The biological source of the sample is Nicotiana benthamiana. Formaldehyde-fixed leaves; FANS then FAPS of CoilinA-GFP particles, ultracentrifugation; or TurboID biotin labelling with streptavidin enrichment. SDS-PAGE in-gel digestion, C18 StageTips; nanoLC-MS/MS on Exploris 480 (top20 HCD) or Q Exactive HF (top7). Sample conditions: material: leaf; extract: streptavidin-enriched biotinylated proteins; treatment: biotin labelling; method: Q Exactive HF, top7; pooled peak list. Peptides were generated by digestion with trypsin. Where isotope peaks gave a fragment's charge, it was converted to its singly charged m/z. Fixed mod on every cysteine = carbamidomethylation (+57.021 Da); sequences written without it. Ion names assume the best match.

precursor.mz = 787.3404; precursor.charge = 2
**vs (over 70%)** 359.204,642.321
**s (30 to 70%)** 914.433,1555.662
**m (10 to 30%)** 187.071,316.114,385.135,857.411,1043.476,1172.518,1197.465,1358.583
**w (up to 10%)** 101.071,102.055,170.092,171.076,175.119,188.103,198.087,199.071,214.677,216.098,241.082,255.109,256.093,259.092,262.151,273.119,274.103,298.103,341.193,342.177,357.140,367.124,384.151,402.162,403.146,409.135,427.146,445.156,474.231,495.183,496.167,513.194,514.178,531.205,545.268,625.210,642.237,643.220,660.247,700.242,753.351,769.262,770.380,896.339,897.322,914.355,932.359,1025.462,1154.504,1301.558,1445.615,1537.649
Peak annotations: 101.071 [a1]; 102.055 [E immonium]; 175.119 [y1]; 187.071 [int GE]; 188.103 [a2]; 198.087 [b2-H2O]; 199.071 [b2-NH3]; 216.098 [b2]; 241.082 [int EE-H2O]; 255.109 [b3-H2O]; 256.093 [b3-NH3]; 259.092 [int EE]; 262.151 [y2]; 273.119 [b3]; 274.103 [int SGE]; 298.103 [int GEE-H2O]; 316.114 [int GEE]; 341.193 [y3-H2O]; 342.177 [y3-NH3]; 359.204 [y3]; 384.151 [b4-H2O]; 385.135 [b4-NH3]; 402.162 [b4]; 403.146 [int SGEE]; 445.156 [int GEEE]; 474.231 [y4]; 513.194 [b5-H2O]; 514.178 [b5-NH3]; 531.205 [b5]; 545.268 [y5]; 642.237 [b6-H2O]; 642.321 [y6]; 643.220 [b6-NH3]; 660.247 [b6]; 700.242 [b7-NH3]; 753.351 [y7-NH3]; 770.380 [y7]; 857.411 [y8]; 914.355 [b9-H2O]; 914.433 [y9]; 932.359 [b9]; 1025.462 [y10-H2O]; 1043.476 [y10]; 1154.504 [y11-H2O]; 1172.518 [y11]; 1197.465 [b12-H2O]; 1301.558 [y12]; 1358.583 [y13]; 1445.615 [y14]
Sequence: QSGEEEGSQPADPSR (99%)
Molecular formula: C61H96N20O29
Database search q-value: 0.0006
Source protein: non-specific serine/threonine protein kinase (A0A7D6BIB1)
Protein positions: 328-342
Neutral mass: 1572.666 Da
Order not shown by the fragments: none